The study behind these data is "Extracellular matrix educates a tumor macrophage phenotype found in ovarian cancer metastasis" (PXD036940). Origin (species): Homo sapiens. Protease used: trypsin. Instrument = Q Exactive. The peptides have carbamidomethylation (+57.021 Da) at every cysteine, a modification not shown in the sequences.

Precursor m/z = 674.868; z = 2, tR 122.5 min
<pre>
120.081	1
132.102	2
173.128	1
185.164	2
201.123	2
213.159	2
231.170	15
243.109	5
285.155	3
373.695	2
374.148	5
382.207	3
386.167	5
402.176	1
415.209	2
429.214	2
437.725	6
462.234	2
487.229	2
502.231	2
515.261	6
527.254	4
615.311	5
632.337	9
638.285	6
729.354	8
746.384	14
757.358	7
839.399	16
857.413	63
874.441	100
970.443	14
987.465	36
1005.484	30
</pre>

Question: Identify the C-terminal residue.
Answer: L/I, that is, leucine or isoleucine.

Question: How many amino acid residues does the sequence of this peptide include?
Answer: Residue count: 12.

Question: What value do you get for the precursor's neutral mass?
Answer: 1347.721 Da, the result of (m/z minus 1.00728) times 2.

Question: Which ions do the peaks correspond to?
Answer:
874.441  b8
857.413  b8-NH3
987.465  b9-H2O
1005.484  b9
231.170  y2
746.384  b7
632.337  b6
729.354  b7-NH3
615.311  b6-NH3
243.109  internal NQ
374.148  internal NQM
285.155  internal NGL
502.231  b5-NH3
213.159  y2-H2O
201.123  b2
462.234  b4
132.102  y1
173.128  a2
120.081  imm. F

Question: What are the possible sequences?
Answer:
#1 VTFNGLNQMIVI (confident, 99%)

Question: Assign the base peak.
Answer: Peak m/z 874.441 -> b8: the first 8 residues (VTFNGLNQ), charge 1+.

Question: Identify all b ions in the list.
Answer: b2, b4, b6, b7, b8 and b9.

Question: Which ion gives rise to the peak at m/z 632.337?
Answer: Ion: b6. m/z: 632.337. Corresponds to the first 6 residues (VTFNGL), charge 1+.

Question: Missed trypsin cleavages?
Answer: Zero.